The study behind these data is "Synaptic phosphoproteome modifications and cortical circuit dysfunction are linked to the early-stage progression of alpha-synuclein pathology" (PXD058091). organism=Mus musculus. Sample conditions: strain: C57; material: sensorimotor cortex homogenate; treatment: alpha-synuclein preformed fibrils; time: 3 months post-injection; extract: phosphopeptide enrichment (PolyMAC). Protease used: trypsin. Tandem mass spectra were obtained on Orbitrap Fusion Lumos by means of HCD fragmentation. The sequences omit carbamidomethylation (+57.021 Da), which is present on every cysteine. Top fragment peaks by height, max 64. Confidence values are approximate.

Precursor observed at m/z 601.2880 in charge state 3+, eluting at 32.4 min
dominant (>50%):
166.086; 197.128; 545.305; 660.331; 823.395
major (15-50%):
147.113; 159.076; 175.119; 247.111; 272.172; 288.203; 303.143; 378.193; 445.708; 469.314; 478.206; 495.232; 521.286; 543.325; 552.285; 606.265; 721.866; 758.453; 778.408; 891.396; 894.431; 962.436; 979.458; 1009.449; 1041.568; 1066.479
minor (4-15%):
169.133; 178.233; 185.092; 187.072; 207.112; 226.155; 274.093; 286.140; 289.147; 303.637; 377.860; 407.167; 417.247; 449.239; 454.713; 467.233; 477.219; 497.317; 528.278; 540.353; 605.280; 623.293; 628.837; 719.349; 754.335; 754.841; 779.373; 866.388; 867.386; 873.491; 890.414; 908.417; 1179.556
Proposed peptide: QASHAQLGDAYDQEIR (0.99)
Mods: none
Calculated mass: 1800.8391 Da
Matched intensity: 55%
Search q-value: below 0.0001
From protein: Neurofilament medium polypeptide (Nefm, P08553)
Residues: 138-153
Neutral mass: 1800.842 Da
Residues whose order the peaks leave open: Q1-A5
Annotated peaks: 159.076 internal-AS, 175.119 y(1), 187.072 internal-DA, 286.140 internal-LGD, 288.203 y(2), 303.143 b(6)-H2O²⁺, 303.637 b(6)-NH3²⁺, 407.167 b(4)-NH3, 417.247 y(3), 445.708 b(9)-H2O²⁺, 454.713 b(9)²⁺, 467.233 a(5), 477.219 b(5)-H2O, 478.206 b(5)-NH3, 495.232 b(5), 528.278 y(4)-NH3, 545.305 y(4), 605.280 b(6)-H2O, 606.265 b(6)-NH3, 623.293 b(6), 660.331 y(5), 719.349 b(7)-NH3, 823.395 y(6), 890.414 b(9)-H2O, 891.396 b(9)-NH3, 894.431 y(7), 908.417 b(9), 962.436 b(10)-NH3, 979.458 b(10), 1009.449 y(8), 1066.479 y(9), 1179.556 y(10)